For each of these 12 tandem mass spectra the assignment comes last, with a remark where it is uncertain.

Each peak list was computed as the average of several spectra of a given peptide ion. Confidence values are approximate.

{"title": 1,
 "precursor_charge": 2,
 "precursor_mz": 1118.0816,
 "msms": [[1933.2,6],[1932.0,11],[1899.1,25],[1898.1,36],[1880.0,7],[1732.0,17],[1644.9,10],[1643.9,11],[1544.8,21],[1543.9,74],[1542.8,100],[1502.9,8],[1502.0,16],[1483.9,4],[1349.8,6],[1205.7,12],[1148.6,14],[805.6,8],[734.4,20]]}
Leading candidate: (itraq8)-TVSTPPSIATGNAPSPDYR - 0.90
Elemental formula: C90[13C]7H155N26[15N]O33
Theoretical neutral mass: 2234.1486 Da
Protein's organism: Arabidopsis thaliana
Residues the ladder does not order: T1-S3, P5-I8, A9-N12, P14-D17, Y18-R19
Fragment ions:
m/z 734.4: y(6)
m/z 805.6: y(7)
m/z 1148.6: y(11)
m/z 1483.9: b(13)-H2O
m/z 1502.0: b(13)
m/z 1502.9: b(13) isotope
m/z 1542.8: y(15)
m/z 1543.9: y(15) isotope
m/z 1643.9: y(16)
m/z 1644.9: y(16) isotope
m/z 1880.0: b(17)-H2O
m/z 1898.1: b(17)
m/z 1899.1: b(17) isotope

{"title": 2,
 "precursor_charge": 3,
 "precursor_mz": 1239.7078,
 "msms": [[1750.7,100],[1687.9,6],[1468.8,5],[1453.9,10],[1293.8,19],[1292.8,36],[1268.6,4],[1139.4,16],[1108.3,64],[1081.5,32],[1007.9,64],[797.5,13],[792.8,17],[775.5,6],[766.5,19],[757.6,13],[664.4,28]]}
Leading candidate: (itraq8)-SFGAVESVK(itraq8)ATSEILSPISGEIIEVNK(itraq8) - 0.90
Elemental formula: C145[13C]21H278N39[15N]3O52
Theoretical neutral mass: 3716.1016 Da
Protein's organism: Arabidopsis thaliana
Residues the ladder does not order: S1-V5, E6-V8, T11-I14, L15-S16, P17-I18, S19-E24, V25-K27
Fragment ions:
m/z 664.4: y(3)
m/z 757.6: b(9)^2
m/z 766.5: b(5)
m/z 775.5: y(4)-H2O
m/z 792.8: b(10)^2
m/z 1007.9: b(14)^2
m/z 1081.5: b(8)
m/z 1108.3: b(16)^2
m/z 1292.8: y(9)
m/z 1293.8: y(9) isotope
m/z 1453.9: b(23)-H2O^2

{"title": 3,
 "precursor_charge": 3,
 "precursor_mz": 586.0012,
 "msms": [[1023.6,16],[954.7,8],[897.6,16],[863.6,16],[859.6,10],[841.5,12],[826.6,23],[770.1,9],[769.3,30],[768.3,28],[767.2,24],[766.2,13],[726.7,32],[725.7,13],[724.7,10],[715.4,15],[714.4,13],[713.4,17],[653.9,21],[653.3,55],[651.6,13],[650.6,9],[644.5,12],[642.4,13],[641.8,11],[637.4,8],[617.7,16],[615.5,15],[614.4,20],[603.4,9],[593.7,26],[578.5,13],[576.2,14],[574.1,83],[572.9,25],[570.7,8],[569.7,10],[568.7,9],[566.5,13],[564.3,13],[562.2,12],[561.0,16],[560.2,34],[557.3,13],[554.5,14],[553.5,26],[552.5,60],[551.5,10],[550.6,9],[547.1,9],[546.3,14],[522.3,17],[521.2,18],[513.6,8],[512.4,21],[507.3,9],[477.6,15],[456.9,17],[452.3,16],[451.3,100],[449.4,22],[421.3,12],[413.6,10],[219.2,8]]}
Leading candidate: (itraq8)-NFFLAGSYTK(itraq8) - 0.99
Elemental formula: C69[13C]14H126N18[15N]2O21
Theoretical neutral mass: 1754.9817 Da
Protein's organism: Arabidopsis thaliana
Residues the ladder does not order: N1-F2
Fragment ions:
m/z 449.4: b(5)^2
m/z 451.3: y(1)
m/z 452.3: y(1) isotope
m/z 513.6: y(7)-H2O^2
m/z 552.5: y(2)
m/z 553.5: y(2) isotope
m/z 566.5: b(2)
m/z 653.3: b(9)^2
m/z 713.4: b(3)
m/z 715.4: y(3)
m/z 826.6: b(4)
m/z 859.6: y(5)
m/z 897.6: b(5)
m/z 954.7: b(6)

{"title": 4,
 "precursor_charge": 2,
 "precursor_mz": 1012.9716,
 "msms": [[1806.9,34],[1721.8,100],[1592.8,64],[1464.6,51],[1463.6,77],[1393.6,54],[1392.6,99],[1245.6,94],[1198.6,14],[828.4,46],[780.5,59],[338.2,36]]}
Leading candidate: (itraq8)-EQAFSMAQTEMEYR - 0.90
Elemental formula: C79[13C]7H133N22[15N]O29S2
Theoretical neutral mass: 2023.9286 Da
Protein's organism: Arabidopsis thaliana
Residues the ladder does not order: E1-Q2, S5-Q8, T9-E12, Y13-R14
Fragment ions:
m/z 338.2: y(2)
m/z 780.5: b(4)
m/z 828.4: y(6)
m/z 1245.6: y(10)
m/z 1392.6: y(11)
m/z 1393.6: y(11) isotope
m/z 1463.6: y(12)
m/z 1464.6: y(12) isotope

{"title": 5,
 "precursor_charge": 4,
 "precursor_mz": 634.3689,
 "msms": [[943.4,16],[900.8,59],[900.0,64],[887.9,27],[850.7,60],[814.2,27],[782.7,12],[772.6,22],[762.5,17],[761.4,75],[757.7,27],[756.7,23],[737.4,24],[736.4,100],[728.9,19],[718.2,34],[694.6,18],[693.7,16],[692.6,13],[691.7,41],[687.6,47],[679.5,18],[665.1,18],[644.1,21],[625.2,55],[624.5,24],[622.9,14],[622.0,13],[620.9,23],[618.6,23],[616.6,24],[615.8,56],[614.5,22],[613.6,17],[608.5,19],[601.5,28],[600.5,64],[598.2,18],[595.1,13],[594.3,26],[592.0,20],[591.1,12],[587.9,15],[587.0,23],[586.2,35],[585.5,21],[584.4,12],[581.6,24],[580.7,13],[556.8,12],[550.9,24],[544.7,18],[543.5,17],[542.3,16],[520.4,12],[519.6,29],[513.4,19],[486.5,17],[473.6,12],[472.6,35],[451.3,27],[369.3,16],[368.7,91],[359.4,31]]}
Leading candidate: (itraq8)-DVIEPLESVSVNLVPTSK(itraq8) - 0.90
Elemental formula: C99[13C]14H192N26[15N]2O36
Theoretical neutral mass: 2533.4464 Da
Protein's organism: Arabidopsis thaliana
Residues the ladder does not order: D1-E4, P5-L6, S8-V9, V11-L13, P15-S17
Fragment ions:
m/z 368.7: y(4)^2
m/z 451.3: y(1)
m/z 625.2: y(9)^2
m/z 644.1: b(9)^2
m/z 687.6: b(10)^2
m/z 718.2: y(11)^2
m/z 736.4: y(4)
m/z 737.4: y(4) isotope
m/z 761.4: b(4)
m/z 762.5: b(4) isotope
m/z 782.7: y(12)^2
m/z 850.7: b(13)^2
m/z 900.0: b(14)^2

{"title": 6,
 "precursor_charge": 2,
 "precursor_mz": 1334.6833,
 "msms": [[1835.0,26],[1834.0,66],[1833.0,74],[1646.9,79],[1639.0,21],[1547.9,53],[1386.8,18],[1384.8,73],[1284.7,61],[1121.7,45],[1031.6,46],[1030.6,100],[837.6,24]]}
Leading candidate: (itraq8)-VGIFDADVYGPSLPTMVNPESR - 0.60
Fragment ions:
m/z 1030.6: y(9)
m/z 1031.6: y(9) isotope
m/z 1121.7: b(8)
m/z 1284.7: b(9)
m/z 1384.8: y(13)
m/z 1547.9: y(14)
m/z 1639.0: b(13)
m/z 1646.9: y(15)
m/z 1833.0: y(17)
m/z 1834.0: y(17) isotope

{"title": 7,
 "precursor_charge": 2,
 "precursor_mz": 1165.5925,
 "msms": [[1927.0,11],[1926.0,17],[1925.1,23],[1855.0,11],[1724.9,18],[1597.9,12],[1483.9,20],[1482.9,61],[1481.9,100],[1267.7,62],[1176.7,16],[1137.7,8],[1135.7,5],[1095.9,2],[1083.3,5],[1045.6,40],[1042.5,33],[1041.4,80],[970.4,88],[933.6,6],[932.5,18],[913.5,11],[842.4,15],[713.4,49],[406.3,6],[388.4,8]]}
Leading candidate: (itraq8)-TAEQDTIILAGAEYGSGSSR - 0.99
Elemental formula: C91[13C]7H160N27[15N]O37
Theoretical neutral mass: 2329.1704 Da
Protein's organism: Arabidopsis thaliana
Residues the ladder does not order: T1-E3, Q4-D5, T6-I7, Y14-R20
Fragment ions:
m/z 388.4: y(4)-H2O
m/z 713.4: y(7)
m/z 842.4: y(8)
m/z 913.5: y(9)
m/z 932.5: b(6)-H2O
m/z 970.4: y(10)
m/z 1041.4: y(11)
m/z 1042.5: y(11) isotope
m/z 1045.6: b(7)-H2O
m/z 1137.7: y(12)-NH3
m/z 1176.7: b(8)
m/z 1267.7: y(13)
m/z 1481.9: y(15)
m/z 1482.9: y(15) isotope
m/z 1724.9: y(17)
m/z 1925.1: b(16) or y(19)

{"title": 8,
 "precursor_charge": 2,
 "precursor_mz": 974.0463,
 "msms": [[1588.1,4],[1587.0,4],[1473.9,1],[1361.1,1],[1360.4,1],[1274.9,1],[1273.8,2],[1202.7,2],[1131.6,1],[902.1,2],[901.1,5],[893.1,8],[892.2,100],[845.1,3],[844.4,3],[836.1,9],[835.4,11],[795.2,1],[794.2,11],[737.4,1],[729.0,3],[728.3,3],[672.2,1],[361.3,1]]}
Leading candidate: (itraq8)-NIWANDLAASLITLQ - 0.90
Elemental formula: C81[13C]7H143N22[15N]O26
Theoretical neutral mass: 1946.0780 Da
Protein's organism: Arabidopsis thaliana
Residues the ladder does not order: N1-L7, S10-L11, T13-Q15
Fragment ions:
m/z 361.3: y(3)
m/z 794.2: b(12)^2
m/z 1131.6: b(7)
m/z 1202.7: b(8)
m/z 1273.8: b(9)
m/z 1274.9: b(9) isotope
m/z 1473.9: b(11)
m/z 1587.0: b(12)
m/z 1588.1: b(12) isotope

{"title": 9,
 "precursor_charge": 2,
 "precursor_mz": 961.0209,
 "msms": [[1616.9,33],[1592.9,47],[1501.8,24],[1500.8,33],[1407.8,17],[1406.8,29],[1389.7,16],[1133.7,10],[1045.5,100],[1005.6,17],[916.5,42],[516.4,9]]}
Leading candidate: (itraq8)-VQQQQQPPPAWPGR - 0.90
Elemental formula: C79[13C]7H133N26[15N]O23
Theoretical neutral mass: 1920.0273 Da
Protein's organism: Arabidopsis thaliana
Residues the ladder does not order: V1-Q2, Q6-A10, P12-R14
Fragment ions:
m/z 916.5: b(5)
m/z 1005.6: y(9)
m/z 1133.7: y(10)
m/z 1389.7: y(12)
m/z 1406.8: b(10)
m/z 1407.8: b(10) isotope
m/z 1500.8: y(13)-NH3
m/z 1501.8: y(13)-NH3 isotope
m/z 1592.9: b(11)

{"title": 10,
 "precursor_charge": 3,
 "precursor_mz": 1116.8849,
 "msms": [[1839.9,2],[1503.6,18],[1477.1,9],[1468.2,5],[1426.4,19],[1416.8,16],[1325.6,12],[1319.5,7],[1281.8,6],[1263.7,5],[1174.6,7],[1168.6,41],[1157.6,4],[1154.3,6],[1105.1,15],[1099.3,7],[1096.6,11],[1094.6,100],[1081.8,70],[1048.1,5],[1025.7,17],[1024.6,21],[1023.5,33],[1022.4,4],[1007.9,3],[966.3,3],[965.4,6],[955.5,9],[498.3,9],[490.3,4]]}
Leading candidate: (itraq8)-DIMEMVAPAGPMYQAGTLSGNPLAMTAGIH - 0.90
Elemental formula: C138[13C]7H234N37[15N]O44S4
Theoretical neutral mass: 3347.6329 Da
Residues the ladder does not order: D1-V6, P8-P11, M12-A15, G16-T17, S19-G20, N21-L23, A24-M25, A27-H30
Fragment ions:
m/z 498.3: y(5)
m/z 955.5: b(15)^2
m/z 1023.5: b(6)
m/z 1024.6: y(10)
m/z 1025.7: y(10) isotope
m/z 1081.8: y(11) or b(18)-H2O^2
m/z 1094.6: b(7)
m/z 1154.3: b(20)-H2O^2
m/z 1168.6: y(12)
m/z 1174.6: b(8)-NH3
m/z 1263.7: y(13)-H2O
m/z 1281.8: y(13)
m/z 1325.6: b(23)^2
m/z 1416.8: b(11)
m/z 1426.4: b(25)^2
m/z 1477.1: b(26)^2
m/z 1503.6: b(27)-H2O^2

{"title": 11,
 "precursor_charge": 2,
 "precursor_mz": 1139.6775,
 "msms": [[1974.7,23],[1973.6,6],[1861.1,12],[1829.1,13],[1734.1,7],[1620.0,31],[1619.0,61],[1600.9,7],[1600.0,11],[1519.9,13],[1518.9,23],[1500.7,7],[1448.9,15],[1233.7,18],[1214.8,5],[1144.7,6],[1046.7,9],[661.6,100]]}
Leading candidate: (itraq8)-GAIIGDTIVSGTEVPIK(itraq8) - 0.90
Elemental formula: C88[13C]14H176N24[15N]2O31
Theoretical neutral mass: 2277.3405 Da
Protein's organism: Arabidopsis thaliana
Residues the ladder does not order: G1-I4, G5-I8, S10-E13, P15-K17
Fragment ions:
m/z 661.6: y(3)
m/z 1144.7: b(9)
m/z 1214.8: b(10)-NH3
m/z 1233.7: y(9)
m/z 1500.7: b(13)-H2O
m/z 1518.9: b(13)
m/z 1519.9: b(13) isotope
m/z 1600.0: b(14)-H2O
m/z 1620.0: y(13)
m/z 1829.1: y(15)-NH3

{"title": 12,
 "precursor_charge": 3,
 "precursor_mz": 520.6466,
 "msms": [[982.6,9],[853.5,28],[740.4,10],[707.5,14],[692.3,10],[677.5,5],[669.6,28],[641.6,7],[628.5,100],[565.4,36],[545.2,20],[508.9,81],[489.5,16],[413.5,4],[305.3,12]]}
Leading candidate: (itraq8)-IFSSIEQK(itraq8) - 0.60
Fragment ions:
m/z 489.5: y(6)-H2O^2
m/z 565.4: b(2)

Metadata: Sample: Arabidopsis thaliana. The experiment used CID for fragmentation. Expect fragment mass errors of up to 0.5 m/z.